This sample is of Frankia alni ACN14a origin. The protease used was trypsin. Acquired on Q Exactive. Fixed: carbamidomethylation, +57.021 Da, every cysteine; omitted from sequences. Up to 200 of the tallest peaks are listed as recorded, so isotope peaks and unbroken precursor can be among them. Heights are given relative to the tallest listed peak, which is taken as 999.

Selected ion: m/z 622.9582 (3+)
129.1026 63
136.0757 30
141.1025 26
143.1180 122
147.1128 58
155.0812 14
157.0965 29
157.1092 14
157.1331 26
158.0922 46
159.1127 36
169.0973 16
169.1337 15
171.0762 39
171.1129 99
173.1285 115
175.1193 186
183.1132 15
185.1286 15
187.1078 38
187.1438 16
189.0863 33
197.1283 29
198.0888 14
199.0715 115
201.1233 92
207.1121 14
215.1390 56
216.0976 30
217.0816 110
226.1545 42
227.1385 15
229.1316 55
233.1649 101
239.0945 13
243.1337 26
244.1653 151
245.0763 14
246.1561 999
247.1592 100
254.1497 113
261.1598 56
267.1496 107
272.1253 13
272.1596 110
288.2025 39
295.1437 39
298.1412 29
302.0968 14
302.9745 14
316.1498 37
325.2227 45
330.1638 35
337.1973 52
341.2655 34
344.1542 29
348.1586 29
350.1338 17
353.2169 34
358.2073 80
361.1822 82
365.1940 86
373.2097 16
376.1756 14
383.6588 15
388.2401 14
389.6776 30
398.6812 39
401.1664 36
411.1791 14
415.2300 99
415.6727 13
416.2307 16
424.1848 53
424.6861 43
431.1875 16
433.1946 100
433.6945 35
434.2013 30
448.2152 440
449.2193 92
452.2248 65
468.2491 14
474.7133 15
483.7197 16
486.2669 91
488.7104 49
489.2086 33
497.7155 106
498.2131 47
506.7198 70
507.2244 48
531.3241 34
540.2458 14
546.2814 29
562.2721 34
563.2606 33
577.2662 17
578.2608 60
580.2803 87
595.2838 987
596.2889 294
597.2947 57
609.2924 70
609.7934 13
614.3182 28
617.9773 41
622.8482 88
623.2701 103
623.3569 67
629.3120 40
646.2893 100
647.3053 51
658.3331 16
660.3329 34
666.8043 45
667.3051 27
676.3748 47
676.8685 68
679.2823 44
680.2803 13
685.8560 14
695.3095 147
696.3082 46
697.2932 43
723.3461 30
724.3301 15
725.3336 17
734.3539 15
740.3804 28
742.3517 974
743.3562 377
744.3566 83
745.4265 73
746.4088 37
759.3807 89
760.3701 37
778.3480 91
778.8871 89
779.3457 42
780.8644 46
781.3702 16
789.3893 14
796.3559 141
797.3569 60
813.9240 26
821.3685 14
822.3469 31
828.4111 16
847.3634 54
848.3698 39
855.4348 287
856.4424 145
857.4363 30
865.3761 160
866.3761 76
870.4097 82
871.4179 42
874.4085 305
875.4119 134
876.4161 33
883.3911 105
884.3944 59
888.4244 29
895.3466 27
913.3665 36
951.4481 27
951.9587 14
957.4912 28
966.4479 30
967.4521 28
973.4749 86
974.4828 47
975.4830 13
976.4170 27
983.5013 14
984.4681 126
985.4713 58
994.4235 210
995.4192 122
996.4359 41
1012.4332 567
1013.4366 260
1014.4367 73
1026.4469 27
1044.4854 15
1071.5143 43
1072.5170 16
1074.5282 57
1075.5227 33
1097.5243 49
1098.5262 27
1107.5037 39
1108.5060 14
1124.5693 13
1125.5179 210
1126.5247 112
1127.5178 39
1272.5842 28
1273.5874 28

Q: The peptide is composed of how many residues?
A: 17 amino acid residues.

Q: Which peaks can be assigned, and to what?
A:
| m/z | ion |
|---|---|
| 175.1193 | y1 +R |
| 246.1561 | y2 +A |
| 361.1822 | y3 +D |
| 448.2152 | y4 +S |
| 595.2838 | y5 +F |
| 298.1412 | y5++ |
| 742.3517 | y6 +F |
| 855.4348 | y7 +L |
| 984.4681 | y8 +E |
| 1071.5143 | y9 +S |
| 157.0965 | b2 +VG |
| 365.1940 | b4 +AH |
| 452.2248 | b5 +S |
| 580.2803 | b6 +Q |
| 695.3095 | b7 +D |
| 348.1586 | b7++ |
| 796.3559 | b8 +T |
| 398.6812 | b8++ |
| 883.3911 | b9 +S |
| 1012.4332 | b10 +E |
| 506.7198 | b10++ |
| 1125.5179 | b11 +L |
| 563.2606 | b11++ |
| 1272.5842 | b12 +F |
| 157.1092 | y1-H2O |
| 158.0922 | y1-NH3 |
| 229.1316 | y2-NH3 |
| 344.1542 | y3-NH3 |
| 431.1875 | y4-NH3 |
| 216.0976 | y4-NH3++ |
| 577.2662 | y5-H2O |
| 578.2608 | y5-NH3 |
| 562.2721 | b6-H2O |
| 778.3480 | b8-H2O |
| 389.6776 | b8-H2O++ |
| 865.3761 | b9-H2O |
| 433.1946 | b9-H2O++ |
| 994.4235 | b10-H2O |
| 497.7155 | b10-H2O++ |
| 1107.5037 | b11-H2O |
| 129.1026 | a2 |
| 337.1973 | a4 |
| 1097.5243 | a11 |
| 171.0762 | internal-TS-H2O |
| 189.0863 | internal-TS |
| 199.0715 | internal-DT-H2O |
| 215.1390 | internal-EL-CO |
| 217.0816 | internal-DT |
| 233.1649 | internal-LF-CO |
| 243.1337 | internal-EL |
| 261.1598 | internal-LF |
| 267.1496 | internal-FF-CO |
| 295.1437 | internal-FF |
| 330.1638 | internal-SEL |
| 350.1338 | internal-FSD |
| 247.1592 | y2 isotope |
| 433.6945 | b9-H2O++ isotope |
| 449.2193 | y4 isotope |
| 498.2131 | b10-H2O++ isotope |
| 507.2244 | b10++ isotope |
| 596.2889 | y5 isotope |
| 597.2947 | y5 2nd isotope |
| 696.3082 | b7 isotope |
| 743.3562 | y6 isotope |
| 744.3566 | y6 2nd isotope |
| 779.3457 | b8-H2O isotope |
| 797.3569 | b8 isotope |
| 856.4424 | y7 isotope |
| 866.3761 | b9-H2O isotope |
| 884.3944 | b9 isotope |
| 985.4713 | y8 isotope |
| 995.4192 | b10-H2O isotope |
| 1013.4366 | b10 isotope |
| 1014.4367 | b10 2nd isotope |
| 1072.5170 | y9 isotope |
| 1098.5262 | a11 isotope |
| 1108.5060 | b11-H2O isotope |
| 1126.5247 | b11 isotope |
| 1273.5874 | b12 isotope |

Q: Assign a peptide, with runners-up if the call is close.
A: VGAHSQDTSELFFSDAR
Confidence: near certain, 99%
Alternatives: n/a

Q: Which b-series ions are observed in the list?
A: b2, b4, b5, b6, b7, b8, b9, b10, b11 and b12.

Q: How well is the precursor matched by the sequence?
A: Against the calculated m/z of 622.9587, the error is -0.9 ppm.

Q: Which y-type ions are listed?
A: y1, y2, y3, y4, y5, y6, y7, y8 and y9.

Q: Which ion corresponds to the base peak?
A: Identity of m/z 246.1561: y2 - the last 2 residues (AR), charge 1+.